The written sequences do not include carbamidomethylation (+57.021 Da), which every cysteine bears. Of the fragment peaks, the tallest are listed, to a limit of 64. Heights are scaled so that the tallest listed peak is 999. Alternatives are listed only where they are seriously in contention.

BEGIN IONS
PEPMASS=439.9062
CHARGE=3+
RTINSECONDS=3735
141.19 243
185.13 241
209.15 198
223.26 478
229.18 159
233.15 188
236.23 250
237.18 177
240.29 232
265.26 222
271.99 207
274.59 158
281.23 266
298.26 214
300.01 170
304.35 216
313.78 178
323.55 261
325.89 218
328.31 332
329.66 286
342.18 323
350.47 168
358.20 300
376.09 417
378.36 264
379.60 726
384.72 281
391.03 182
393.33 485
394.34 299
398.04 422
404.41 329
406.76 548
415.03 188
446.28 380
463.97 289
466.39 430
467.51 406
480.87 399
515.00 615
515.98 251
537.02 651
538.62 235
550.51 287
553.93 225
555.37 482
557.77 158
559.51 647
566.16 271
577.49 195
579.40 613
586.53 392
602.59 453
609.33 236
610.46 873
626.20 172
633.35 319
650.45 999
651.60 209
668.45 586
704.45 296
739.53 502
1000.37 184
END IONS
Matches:
- ISPAEGIALW[Dioxidation]TK - 0.90
Mods: dioxidation on W10; Formula: C60H96N14O19; Error: -0.6 ppm; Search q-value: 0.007; Residues whose order the peaks leave open: I1-S2, A4-G6, W10-T11
Fragment ions:
mz,ion
650.45,y5
559.51,y10(2+)
579.40,y4
668.45,b7
739.53,b8
555.37,b6
466.39,y3
586.53,b11(2+)
550.51,y10-H2O(2+)
325.89,y5(2+) or b7-H2O(2+)
298.26,b3
651.60,y5 M+1
577.49,b11-H2O(2+)

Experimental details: Sample organism: Sus scrofa domesticus. The sample: strain: Pietrain; material: ejaculated spermatozoa; health: mature fertile; fraction: gel band 3; extract: SDS extraction, SDS-PAGE in-gel tryptic digest. Proteolysis: trypsin. Precursors were fragmented using CID; instrument: LTQ Orbitrap Velos. Fragment m/z values are accurate only to about 0.5.